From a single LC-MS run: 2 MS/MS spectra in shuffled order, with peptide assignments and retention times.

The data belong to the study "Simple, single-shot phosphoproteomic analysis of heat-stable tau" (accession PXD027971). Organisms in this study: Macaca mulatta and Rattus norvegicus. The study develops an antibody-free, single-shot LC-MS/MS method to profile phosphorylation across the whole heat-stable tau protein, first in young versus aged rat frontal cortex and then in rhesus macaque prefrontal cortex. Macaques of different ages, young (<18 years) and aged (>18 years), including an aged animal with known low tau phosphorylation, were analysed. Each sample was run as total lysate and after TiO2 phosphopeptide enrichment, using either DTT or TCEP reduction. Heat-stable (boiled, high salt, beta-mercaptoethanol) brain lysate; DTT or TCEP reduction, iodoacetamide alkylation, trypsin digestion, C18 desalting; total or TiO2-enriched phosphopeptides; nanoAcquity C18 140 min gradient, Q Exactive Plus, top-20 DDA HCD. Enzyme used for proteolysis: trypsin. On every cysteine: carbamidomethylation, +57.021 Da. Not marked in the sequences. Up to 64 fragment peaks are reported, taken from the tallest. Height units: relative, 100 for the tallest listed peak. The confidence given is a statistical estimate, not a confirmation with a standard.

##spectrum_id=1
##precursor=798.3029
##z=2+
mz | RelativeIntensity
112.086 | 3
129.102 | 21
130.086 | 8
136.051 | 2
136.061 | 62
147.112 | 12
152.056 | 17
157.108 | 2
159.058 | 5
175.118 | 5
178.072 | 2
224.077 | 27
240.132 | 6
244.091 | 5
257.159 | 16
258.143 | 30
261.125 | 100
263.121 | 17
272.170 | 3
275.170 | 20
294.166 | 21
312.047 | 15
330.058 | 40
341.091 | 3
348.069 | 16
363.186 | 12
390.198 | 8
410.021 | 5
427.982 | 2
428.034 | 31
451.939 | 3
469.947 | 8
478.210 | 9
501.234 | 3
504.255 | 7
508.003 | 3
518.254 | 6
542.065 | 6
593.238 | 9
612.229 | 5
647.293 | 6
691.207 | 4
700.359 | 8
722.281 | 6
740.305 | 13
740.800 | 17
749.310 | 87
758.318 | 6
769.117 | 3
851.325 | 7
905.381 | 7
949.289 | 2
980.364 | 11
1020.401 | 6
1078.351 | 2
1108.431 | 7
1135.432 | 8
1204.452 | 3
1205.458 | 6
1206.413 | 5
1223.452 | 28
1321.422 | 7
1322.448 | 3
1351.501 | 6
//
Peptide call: RHS[Phospho]DDEEEQDQK
Probability: 99%
Competing matches: none close
Peak assignments:
m/z 749.310: precursor-H3PO4(2+)
m/z 258.143: y(2)-NH3
m/z 1223.452: b(10)-H3PO4
m/z 129.102: y(1)-H2O
m/z 294.166: b(2)
m/z 275.170: y(2)
m/z 257.159: y(2)-H2O
m/z 147.112: y(1)
m/z 363.186: b(3)-H3PO4
m/z 980.364: b(8)-H3PO4
m/z 478.210: b(4)-H3PO4
m/z 593.238: b(5)-H3PO4
m/z 130.086: y(1)-NH3
m/z 1135.432: y(9)
m/z 390.198: y(3)
m/z 905.381: y(7)
m/z 1108.431: b(9)-H3PO4
m/z 1321.422: b(10)
m/z 851.325: b(7)-H3PO4
m/z 1351.501: b(11)-H3PO4
m/z 1020.401: y(8)
m/z 518.254: y(4)
m/z 647.293: y(5)
m/z 758.318: y(6)-H2O
m/z 722.281: b(6)-H3PO4
m/z 244.091: internal-QD
m/z 1206.413: b(9)
m/z 612.229: b(10)-H3PO4(2+)
m/z 691.207: b(5)
m/z 112.086: immonium R-NH3
m/z 1204.452: y(10)-H3PO4
m/z 501.234: y(4)-NH3
m/z 1078.351: b(8)
m/z 949.289: b(7)
Retention time: 23.0 min

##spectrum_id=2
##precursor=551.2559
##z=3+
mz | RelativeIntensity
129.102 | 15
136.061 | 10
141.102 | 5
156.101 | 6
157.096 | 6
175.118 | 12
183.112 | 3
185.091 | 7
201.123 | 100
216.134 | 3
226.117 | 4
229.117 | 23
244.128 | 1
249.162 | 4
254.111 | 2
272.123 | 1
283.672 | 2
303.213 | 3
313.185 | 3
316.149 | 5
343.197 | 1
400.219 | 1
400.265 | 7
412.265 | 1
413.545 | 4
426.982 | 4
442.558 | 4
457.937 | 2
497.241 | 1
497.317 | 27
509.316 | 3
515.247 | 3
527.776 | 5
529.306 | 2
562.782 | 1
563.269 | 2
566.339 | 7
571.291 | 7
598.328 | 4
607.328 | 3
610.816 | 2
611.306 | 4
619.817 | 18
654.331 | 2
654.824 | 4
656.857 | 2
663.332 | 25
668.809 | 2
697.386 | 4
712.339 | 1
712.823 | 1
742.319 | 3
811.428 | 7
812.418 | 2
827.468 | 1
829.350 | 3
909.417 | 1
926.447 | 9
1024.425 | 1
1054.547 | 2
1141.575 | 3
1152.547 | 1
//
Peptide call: DISPSKDNMS[Phospho]PPKR
Probability: 99%
Competing matches: none close
Peak assignments:
m/z 201.123: a(2)
m/z 497.317: y(4)
m/z 663.332: y(12)-H3PO4(2+)
m/z 229.117: b(2)
m/z 619.817: y(11)-H3PO4(2+)
m/z 175.118: y(1)
m/z 926.447: y(8)-H3PO4
m/z 811.428: y(7)-H3PO4
m/z 185.091: internal-SP
m/z 571.291: y(10)-H3PO4(2+)
m/z 566.339: y(5)-H3PO4
m/z 400.265: y(3)
m/z 157.096: internal-SP-CO
m/z 316.149: b(3)
m/z 527.776: y(9)-H3PO4(2+)
m/z 697.386: y(6)-H3PO4
m/z 611.306: b(6)-NH3
m/z 249.162: y(4)(2+)
m/z 303.213: y(2)
m/z 1141.575: y(10)-H3PO4
m/z 216.134: internal-SK
m/z 313.185: internal-PSK
m/z 283.672: y(5)-H3PO4(2+)
m/z 1054.547: y(9)-H3PO4
m/z 668.809: y(11)(2+)
m/z 254.111: internal-SPS-H2O
m/z 244.128: internal-KD
m/z 272.123: internal-SPS
m/z 1024.425: y(8)
m/z 400.219: internal-SPSK
Retention time: 49.3 min